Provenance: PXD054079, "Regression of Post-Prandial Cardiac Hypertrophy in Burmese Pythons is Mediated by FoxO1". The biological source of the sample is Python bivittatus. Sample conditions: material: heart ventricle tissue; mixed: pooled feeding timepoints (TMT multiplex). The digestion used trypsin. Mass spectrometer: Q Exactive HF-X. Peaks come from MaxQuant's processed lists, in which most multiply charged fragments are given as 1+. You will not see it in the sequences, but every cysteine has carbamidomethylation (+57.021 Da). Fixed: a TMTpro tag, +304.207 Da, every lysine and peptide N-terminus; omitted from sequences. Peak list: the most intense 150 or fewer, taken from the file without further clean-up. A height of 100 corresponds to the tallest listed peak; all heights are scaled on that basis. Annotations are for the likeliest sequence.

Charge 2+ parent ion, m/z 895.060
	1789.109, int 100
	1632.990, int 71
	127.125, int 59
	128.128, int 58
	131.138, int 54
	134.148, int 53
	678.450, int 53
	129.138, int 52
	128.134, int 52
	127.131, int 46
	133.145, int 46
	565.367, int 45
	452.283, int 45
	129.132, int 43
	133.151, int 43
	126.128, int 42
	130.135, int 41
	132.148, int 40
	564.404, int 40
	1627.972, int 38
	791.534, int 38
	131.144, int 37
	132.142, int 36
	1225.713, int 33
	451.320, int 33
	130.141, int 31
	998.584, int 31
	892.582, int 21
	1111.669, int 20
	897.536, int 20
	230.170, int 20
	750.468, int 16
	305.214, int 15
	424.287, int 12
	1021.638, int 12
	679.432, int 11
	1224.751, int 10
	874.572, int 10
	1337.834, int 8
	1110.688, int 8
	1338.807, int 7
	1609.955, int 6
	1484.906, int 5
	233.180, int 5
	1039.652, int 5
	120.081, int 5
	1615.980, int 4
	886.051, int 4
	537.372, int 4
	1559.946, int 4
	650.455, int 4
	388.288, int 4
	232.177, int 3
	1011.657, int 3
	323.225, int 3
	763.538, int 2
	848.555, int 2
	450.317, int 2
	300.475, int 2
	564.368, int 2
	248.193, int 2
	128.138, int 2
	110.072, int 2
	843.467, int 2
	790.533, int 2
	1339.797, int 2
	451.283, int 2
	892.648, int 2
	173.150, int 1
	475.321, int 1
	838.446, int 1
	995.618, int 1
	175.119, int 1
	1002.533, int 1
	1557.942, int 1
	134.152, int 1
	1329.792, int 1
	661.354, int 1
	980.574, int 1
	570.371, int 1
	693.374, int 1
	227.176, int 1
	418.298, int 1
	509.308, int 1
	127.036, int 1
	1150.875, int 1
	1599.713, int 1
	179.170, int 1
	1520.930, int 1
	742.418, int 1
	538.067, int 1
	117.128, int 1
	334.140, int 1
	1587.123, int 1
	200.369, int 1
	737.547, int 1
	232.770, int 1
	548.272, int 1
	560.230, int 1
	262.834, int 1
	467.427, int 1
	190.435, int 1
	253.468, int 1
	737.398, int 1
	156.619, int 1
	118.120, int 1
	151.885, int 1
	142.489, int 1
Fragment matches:
451.320 y1 +K
564.404 y2 +L
679.432 y3 +D
750.468 y4 +A
897.536 y5 +F
998.584 y6 +T
1111.669 y7 +L
1224.751 y8 +L
1337.834 y9 +L
452.283 b1 +F
565.367 b2 +L
678.450 b3 +L
791.534 b4 +L
892.582 b5 +T
1039.652 b6 +F
1110.688 b7 +A
1225.713 b8 +D
1338.807 b9 +L
980.574 y6-H2O
874.572 b5-H2O
1021.638 b6-H2O
424.287 a1
537.372 a2
650.455 a3
763.538 a4
1011.657 a6
886.051 precursor-H2O(2+)
1789.109 precursor
227.176 internal LL
334.140 internal FAD
120.081 imm. F
305.214 cleaved tag
126.128 reporter ion
127.125 reporter ion
127.131 reporter ion
128.128 reporter ion
128.134 reporter ion
128.138 reporter ion
129.132 reporter ion
129.138 reporter ion
130.135 reporter ion
130.141 reporter ion
131.138 reporter ion
131.144 reporter ion
132.142 reporter ion
132.148 reporter ion
133.145 reporter ion
133.151 reporter ion
134.148 reporter ion
134.152 reporter ion
Sequences that fit:
1) FLLLTFADLK - confident, 99%
Modified residues: only the fixed ones
Elemental formula: C75[13C]14H143N13[15N]4O20
Theoretical neutral mass: 1788.1046 Da
Matched intensity: 86%
Cleavages seen: 9 of 9
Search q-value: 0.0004
Source protein: Ubiquitin-like modifier-activating enzyme ATG7 (ATG7, A0A9F2R2N2)
Position in protein: 137-146
Species: Python bivittatus
Precursor neutral mass: 1788.105 Da